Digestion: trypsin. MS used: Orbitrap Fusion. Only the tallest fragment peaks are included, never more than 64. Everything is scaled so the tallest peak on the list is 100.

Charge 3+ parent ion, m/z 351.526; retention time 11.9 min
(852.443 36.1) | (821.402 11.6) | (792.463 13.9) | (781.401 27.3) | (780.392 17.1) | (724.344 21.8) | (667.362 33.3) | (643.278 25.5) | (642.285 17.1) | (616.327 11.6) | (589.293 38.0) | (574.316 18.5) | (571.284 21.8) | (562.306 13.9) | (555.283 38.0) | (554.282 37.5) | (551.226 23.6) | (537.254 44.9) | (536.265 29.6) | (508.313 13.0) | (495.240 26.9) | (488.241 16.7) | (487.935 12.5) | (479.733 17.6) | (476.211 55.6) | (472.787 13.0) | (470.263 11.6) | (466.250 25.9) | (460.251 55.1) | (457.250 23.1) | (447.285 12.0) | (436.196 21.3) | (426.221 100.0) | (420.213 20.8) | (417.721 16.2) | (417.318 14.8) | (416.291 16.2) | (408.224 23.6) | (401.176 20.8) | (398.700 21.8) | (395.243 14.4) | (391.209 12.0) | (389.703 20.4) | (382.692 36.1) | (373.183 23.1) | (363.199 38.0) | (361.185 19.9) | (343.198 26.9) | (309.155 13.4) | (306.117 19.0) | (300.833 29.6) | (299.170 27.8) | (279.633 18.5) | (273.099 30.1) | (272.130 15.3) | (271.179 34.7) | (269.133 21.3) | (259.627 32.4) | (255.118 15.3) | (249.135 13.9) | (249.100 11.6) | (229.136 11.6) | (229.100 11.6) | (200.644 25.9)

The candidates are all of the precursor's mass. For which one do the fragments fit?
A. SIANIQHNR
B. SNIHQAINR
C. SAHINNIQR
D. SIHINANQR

A, peptide SIANIQHNR.

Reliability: high, 99%
Interpreted peaks:
- y3, 426.221
- y4, 554.282
- y5, 667.362
- y6, 781.401
- y6++, 391.209
- y7, 852.443
- y2-NH3, 272.130
- y4-H2O, 536.265
- y4-NH3, 537.254
- y4-NH3++, 269.133
- y6-NH3++, 382.692
- int(IAN), 299.170